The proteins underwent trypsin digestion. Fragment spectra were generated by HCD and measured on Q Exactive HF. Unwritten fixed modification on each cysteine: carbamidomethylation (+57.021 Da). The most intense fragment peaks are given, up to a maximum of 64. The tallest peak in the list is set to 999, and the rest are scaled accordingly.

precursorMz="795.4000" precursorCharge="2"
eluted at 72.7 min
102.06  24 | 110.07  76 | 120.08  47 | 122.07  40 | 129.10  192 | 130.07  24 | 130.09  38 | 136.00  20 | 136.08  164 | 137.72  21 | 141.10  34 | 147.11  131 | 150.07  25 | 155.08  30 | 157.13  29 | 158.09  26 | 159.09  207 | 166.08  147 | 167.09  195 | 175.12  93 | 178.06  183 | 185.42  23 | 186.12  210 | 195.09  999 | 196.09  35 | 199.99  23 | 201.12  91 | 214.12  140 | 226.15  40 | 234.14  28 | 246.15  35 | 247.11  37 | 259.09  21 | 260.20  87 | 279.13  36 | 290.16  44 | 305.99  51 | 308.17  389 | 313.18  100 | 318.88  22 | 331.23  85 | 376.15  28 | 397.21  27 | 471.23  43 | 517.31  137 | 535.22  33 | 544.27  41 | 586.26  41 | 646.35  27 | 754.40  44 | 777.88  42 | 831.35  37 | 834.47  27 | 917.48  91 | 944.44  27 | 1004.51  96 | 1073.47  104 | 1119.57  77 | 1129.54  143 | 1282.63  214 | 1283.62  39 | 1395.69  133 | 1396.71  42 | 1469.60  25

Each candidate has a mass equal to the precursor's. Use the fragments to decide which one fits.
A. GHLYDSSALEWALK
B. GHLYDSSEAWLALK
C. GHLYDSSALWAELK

Best fit: A
b and y ions with a match: 14 for A, 9 for B and 11 for C.

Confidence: very strong, 99%
Matched peaks: Imm-E at 102.06, Imm-H at 110.07, y1-H2O at 129.10, y1-NH3 at 130.09, Imm-Y at 136.08, y1 at 147.11, Imm-W at 159.09, a2 at 167.09, b2 at 195.09, b2 M+1 at 196.09, y2 at 260.20, b3-H2O at 290.16, b3 at 308.17, y3 at 331.23, b4 at 471.23, y4 at 517.31, b5 at 586.26, y5 at 646.35, b8 at 831.35, b9 at 944.44, b10 at 1073.47, y10 at 1119.57, y11 at 1282.63, y12 at 1395.69
Probably co-isolated: NVVM[+15.9949]PDYPIYFSK (2+), giving b2 at 214.12, y2 at 234.14, b3 at 313.18, y4 at 544.27, y7 at 917.48, y9 at 1129.54